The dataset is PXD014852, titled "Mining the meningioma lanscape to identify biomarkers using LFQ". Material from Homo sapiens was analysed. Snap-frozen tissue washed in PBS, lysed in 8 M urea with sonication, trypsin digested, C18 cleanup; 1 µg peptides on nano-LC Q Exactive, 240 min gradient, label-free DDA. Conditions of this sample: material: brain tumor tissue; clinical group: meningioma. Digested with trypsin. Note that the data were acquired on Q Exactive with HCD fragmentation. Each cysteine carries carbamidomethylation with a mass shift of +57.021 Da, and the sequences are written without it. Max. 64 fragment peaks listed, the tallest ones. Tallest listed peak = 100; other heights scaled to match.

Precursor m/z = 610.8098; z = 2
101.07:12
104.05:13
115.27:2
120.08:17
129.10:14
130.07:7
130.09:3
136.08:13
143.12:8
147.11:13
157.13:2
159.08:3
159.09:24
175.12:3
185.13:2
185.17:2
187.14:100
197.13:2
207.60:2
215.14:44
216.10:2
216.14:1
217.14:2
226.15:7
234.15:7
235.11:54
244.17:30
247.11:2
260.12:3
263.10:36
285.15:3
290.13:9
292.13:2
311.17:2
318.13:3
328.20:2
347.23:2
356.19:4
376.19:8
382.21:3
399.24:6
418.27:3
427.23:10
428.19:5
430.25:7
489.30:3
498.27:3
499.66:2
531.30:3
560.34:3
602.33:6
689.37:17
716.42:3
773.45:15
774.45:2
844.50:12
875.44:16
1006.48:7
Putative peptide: TLMWSATWPK
Est. probability: 0.99
Monoisotopic mass: 1219.6060 Da; Matched intensity: 54%; Order not fixed by the main ion series: T1-L2
Identified fragments: 187.14: a2 | 215.14: b2 | 244.17: y2 | 159.09: Imm-W | 689.37: y6 | 875.44: y7 | 129.10: y1-18 | 104.05: Imm-M | 147.11: y1 | 290.13: internal MW-28 | 430.25: y3 | 226.15: y2-18 | 1006.48: y8 | 602.33: y5 | 531.30: y4 | 318.13: internal MW | 130.09: y1-17 | 260.12: internal SAT | 197.13: b2-18 | 216.14: b2+i